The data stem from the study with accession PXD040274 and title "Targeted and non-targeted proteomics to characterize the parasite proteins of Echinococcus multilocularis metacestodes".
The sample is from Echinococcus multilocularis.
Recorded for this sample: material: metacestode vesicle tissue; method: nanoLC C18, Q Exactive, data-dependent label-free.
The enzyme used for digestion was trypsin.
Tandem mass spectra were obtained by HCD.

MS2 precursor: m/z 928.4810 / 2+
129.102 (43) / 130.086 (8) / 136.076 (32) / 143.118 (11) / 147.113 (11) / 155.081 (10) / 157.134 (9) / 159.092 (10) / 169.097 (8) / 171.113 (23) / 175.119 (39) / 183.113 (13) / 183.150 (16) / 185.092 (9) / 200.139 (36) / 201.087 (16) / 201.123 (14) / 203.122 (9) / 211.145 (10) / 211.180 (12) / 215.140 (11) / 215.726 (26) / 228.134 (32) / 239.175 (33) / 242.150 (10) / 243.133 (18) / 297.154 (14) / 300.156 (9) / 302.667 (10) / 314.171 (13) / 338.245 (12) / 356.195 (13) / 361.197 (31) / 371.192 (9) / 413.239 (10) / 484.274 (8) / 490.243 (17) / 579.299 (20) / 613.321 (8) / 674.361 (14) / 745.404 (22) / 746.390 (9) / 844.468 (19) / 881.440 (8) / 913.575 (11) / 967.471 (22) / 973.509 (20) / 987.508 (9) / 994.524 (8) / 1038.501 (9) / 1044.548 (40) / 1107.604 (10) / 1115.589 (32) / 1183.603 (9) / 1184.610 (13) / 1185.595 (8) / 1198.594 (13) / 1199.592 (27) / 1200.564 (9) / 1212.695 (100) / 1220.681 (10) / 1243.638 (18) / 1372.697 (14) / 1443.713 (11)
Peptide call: AVIEAEQAAEVAAIEWR (prob. 99%)
Modifications: none
Chemical formula: C82H130N22O27
Precursor error: -0.1 ppm
Intensity explained: 35%
Backbone bonds with an ion: 13 of 16
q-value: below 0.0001
Protein match: Erlin 1 (EmuJ_000930000, A0A068Y9Z1)
Precursor neutral mass: 1854.947 Da
Residues whose order the peaks leave open: A1-V2, I3-E4, A13-I14
Peaks accounted for:
| m/z | ion |
|---|---|
| 175.119 | y1 |
| 361.197 | y2 |
| 490.243 | y3 |
| 674.361 | y5 |
| 745.404 | y6 |
| 844.468 | y7 |
| 973.509 | y8 |
| 1044.548 | y9 |
| 1115.589 | y10 |
| 1243.638 | y11 |
| 1372.697 | y12 |
| 1443.713 | y13 |
| 171.113 | b2 |
| 413.239 | b4 |
| 484.274 | b5 |
| 613.321 | b6 |
| 143.118 | a2 |
| 242.150 | int(VAA) |
| 300.156 | int(AEV) |
| 314.171 | int(IEA) |
| 371.192 | int(AAEV) |
| 159.092 | imm W |